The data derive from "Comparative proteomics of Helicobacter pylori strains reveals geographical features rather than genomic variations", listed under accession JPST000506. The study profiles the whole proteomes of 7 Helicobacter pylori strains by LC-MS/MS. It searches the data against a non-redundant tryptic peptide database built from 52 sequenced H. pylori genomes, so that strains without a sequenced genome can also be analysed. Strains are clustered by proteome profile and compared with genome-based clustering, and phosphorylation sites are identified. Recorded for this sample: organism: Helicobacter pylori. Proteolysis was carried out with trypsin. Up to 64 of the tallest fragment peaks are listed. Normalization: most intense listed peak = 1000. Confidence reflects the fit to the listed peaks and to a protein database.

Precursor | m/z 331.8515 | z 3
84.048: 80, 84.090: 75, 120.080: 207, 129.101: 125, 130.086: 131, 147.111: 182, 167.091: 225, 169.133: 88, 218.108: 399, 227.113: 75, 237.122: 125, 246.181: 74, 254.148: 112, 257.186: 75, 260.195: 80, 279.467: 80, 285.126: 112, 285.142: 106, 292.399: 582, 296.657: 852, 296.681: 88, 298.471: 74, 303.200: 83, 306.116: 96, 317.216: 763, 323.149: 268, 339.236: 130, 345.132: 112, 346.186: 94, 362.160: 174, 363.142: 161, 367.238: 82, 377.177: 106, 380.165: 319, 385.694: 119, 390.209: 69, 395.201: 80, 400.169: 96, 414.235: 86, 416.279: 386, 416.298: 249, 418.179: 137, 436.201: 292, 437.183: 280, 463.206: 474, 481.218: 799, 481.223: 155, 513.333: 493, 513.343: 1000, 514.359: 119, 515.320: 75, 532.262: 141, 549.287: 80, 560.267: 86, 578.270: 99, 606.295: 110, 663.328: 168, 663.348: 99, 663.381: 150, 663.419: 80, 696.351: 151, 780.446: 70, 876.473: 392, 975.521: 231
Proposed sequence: (cam)-HQGTPVGLK 0.70; or H(cam)QGTPVGLK 0.05
Observed mass: 992.533 Da
Fragment ions for the first candidate:
513.343	y5
481.218	b4
317.216	y3
463.206	b4-H2O
416.279	y4
380.165	b3
323.149	b2
167.091	a1
147.111	y1
362.160	b3-H2O
363.142	b3-NH3
130.086	y1-NH3
129.101	y1-H2O
254.148	internal PVG
578.270	b5
306.116	b2-NH3
560.267	b5-H2O
260.195	y2